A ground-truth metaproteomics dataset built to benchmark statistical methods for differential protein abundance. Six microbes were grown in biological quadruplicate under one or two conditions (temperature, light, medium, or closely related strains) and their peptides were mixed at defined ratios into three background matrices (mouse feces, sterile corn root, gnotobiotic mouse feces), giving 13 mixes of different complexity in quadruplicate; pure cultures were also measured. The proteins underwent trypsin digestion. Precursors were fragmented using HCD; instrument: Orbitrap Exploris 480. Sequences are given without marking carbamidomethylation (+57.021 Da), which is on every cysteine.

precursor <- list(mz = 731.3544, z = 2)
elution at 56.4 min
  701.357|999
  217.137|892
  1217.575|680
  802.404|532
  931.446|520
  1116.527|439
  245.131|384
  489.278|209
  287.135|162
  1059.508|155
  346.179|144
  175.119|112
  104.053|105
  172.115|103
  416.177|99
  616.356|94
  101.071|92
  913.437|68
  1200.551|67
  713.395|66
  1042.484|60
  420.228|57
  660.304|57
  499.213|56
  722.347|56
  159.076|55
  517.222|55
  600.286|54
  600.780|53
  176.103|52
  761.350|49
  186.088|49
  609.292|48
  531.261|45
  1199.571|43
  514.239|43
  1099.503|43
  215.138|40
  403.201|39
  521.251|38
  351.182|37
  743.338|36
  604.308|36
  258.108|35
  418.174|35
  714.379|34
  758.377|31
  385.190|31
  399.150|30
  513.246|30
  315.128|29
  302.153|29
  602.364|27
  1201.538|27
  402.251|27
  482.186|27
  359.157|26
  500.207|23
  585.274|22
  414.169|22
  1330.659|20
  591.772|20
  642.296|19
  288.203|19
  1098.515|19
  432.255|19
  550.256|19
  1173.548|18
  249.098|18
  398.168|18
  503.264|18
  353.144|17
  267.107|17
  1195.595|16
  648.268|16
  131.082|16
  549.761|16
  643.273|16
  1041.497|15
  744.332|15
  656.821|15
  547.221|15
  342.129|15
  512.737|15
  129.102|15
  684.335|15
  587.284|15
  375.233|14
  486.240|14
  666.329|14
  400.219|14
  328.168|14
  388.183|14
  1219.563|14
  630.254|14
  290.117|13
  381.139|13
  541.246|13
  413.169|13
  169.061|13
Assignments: 175.119 is y1 | 288.203 is y2 | 375.233 is y3 | 432.255 is y4 | 489.278 is y5 | 604.308 is y6 | 701.357 is y7 | 351.182 is y7(2+) | 802.404 is y8 | 931.446 is y9 | 1059.508 is y10 | 1116.527 is y11 | 1217.575 is y12 | 609.292 is y12(2+) | 1330.659 is y13 | 245.131 is b2 | 346.179 is b3 | 403.201 is b4 | 531.261 is b5 | 660.304 is b6 | 761.350 is b7 | 587.284 is y6-NH3 | 684.335 is y7-NH3 | 913.437 is y9-H2O | 1041.497 is y10-H2O | 1042.484 is y10-NH3 | 521.251 is y10-H2O(2+) | 1098.515 is y11-H2O | 1099.503 is y11-NH3 | 549.761 is y11-H2O(2+) | 550.256 is y11-NH3(2+) | 1199.571 is y12-H2O | 1200.551 is y12-NH3 | 600.286 is y12-H2O(2+) | 600.780 is y12-NH3(2+) | 656.821 is y13-H2O(2+) | 328.168 is b3-H2O | 385.190 is b4-H2O | 513.246 is b5-H2O | 642.296 is b6-H2O | 643.273 is b6-NH3 | 743.338 is b7-H2O | 217.137 is a2 | 503.264 is a5 | 722.347 is precursor-H2O(2+) | 131.082 is internal TG-CO | 159.076 is internal TG | 186.088 is internal GQ | 215.138 is internal IT | 258.108 is internal QE | 287.135 is internal TGQ | 315.128 is internal GQE | 359.157 is internal QET | 400.219 is internal ITGQ | 416.177 is internal TGQE | 101.071 is immonium Q | 104.053 is immonium M
Putative peptide: MITGQETPDGGSIR
ID confidence: 99%
Monoisotopic mass: 1460.6929 Da
Bond coverage: 13 of 13
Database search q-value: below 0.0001
Neutral mass: 1460.694 Da